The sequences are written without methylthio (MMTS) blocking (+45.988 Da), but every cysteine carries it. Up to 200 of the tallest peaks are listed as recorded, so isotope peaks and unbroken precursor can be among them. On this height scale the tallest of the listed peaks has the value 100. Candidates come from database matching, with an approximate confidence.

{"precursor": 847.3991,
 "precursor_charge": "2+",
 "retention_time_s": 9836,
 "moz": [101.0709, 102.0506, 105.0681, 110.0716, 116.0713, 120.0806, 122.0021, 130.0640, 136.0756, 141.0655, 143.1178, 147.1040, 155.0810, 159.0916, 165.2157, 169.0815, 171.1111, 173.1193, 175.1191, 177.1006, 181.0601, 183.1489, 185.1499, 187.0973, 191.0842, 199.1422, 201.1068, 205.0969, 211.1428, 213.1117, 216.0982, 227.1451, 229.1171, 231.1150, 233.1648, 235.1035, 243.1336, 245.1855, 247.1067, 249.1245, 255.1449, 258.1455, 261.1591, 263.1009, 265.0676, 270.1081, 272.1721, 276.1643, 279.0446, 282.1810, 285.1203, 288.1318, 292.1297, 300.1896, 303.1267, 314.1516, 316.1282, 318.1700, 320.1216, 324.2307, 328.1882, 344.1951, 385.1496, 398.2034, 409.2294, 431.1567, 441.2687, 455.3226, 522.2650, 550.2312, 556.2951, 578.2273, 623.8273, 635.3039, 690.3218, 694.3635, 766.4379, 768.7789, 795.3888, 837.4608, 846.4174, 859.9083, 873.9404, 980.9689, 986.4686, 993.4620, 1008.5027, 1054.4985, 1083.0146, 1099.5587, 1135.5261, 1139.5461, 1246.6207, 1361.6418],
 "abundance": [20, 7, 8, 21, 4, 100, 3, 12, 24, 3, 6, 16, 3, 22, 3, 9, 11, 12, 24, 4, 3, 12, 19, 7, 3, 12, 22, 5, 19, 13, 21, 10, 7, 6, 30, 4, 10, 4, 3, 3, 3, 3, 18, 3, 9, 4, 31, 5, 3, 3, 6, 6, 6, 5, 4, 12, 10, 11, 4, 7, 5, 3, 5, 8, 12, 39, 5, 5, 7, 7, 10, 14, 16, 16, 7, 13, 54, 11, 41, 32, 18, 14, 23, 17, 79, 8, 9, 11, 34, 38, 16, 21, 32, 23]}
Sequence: QGFDFLCAPLFHPR, probability 99%
Modified residues: only the fixed ones
Share of listed intensity explained: 50%
Bond coverage: 10 of 13
Explained peaks:
a1: 101.0709
imm H: 110.0716
imm F: 120.0806
y1: 175.1191
internal GF-CO: 177.1006
internal PL-CO: 183.1489
internal GF: 205.0969
internal PL: 211.1428
internal FL-CO: 233.1648
y2-NH3: 255.1449
internal FL: 261.1591
internal FD: 263.1009
y2: 272.1721
internal APL: 282.1810
b3-NH3: 316.1282
internal GFD: 320.1216
y3: 409.2294
b4-NH3: 431.1567
y4: 556.2951
b5-NH3: 578.2273
y10++: 623.8273
b6-H2O: 690.3218
y6: 766.4379
y7: 837.4608
y8: 986.4686
y9: 1099.5587
y10: 1246.6207
y11: 1361.6418

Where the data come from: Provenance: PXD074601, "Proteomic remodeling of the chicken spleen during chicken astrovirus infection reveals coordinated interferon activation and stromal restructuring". The origin of the sample is Gallus gallus. Sample conditions: strain: specific-pathogen-free White Leghorn; material: spleen; time: 4 days post-infection. Protease for the digest: trypsin. The instrument used was Q Exactive.